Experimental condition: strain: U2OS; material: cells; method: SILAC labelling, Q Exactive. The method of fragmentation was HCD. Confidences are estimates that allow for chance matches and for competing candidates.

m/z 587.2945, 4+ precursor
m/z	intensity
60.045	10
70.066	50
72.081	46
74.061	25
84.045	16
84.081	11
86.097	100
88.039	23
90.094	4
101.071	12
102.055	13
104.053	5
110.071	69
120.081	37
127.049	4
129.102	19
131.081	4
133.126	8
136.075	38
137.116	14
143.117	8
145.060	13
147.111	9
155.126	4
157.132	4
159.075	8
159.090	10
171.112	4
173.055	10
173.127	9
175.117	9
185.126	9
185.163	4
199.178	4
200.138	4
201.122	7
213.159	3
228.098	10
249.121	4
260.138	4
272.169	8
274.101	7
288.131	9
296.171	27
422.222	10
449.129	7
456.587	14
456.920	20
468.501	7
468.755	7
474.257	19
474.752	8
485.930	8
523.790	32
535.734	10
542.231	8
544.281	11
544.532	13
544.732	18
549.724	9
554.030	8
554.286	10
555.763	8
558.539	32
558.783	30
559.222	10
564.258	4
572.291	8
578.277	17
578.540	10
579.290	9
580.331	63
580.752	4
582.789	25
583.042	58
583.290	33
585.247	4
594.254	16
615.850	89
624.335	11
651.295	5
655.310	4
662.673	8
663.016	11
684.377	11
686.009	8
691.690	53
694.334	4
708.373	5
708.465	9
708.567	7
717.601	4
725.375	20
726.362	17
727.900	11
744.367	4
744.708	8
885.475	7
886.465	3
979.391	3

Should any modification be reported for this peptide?
No modification to report.

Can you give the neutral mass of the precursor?
It comes to 2345.149 Da, via (m/z − 1.00728) × 4.

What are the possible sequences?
{"DGTSDRPYSHALVAGIDRYPR": "99%"}

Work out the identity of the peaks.
60.05 is Imm-S | 70.07 is Imm-P | 72.08 is Imm-V | 74.06 is Imm-T | 86.10 is Imm-L/I | 88.04 is a1 | 110.07 is Imm-H | 131.08 is int(GT-CO) | 136.08 is Imm-Y | 143.12 is int(VA-CO) | 145.06 is a2 | 157.13 is int(AL-CO) | 159.08 is int(GT) | 171.11 is int(VA) | 173.06 is b2 | 175.12 is y1 | 185.13 is int(AL) | 185.16 is int(LV-CO) | 213.16 is int(LV) | 272.17 is y2 | 274.10 is b3 | 296.17 is y4^2 | 456.59 is y12^3 | 456.92 is y12^3 M+1 | 474.26 is y8^2 | 523.79 is y9^2 | 544.28 is y19^4 | 544.53 is y19^4 M+1 | 549.72 is b10-H2O^2 | 558.54 is y20^4 | 580.33 is y10^2 | 582.79 is precursor-H2O^4 | 583.04 is precursor-NH3^4 | 583.29 is precursor-NH3^4 M+1 | 585.25 is b11-H2O^2 | 594.25 is b11^2 | 615.85 is y11^2 | 624.34 is y16^3 | 662.67 is y17^3 | 684.38 is y12^2 | 691.69 is y18^3 | 725.38 is y19^3 | 727.90 is y13^2 | 744.37 is y20^3 | 979.39 is b9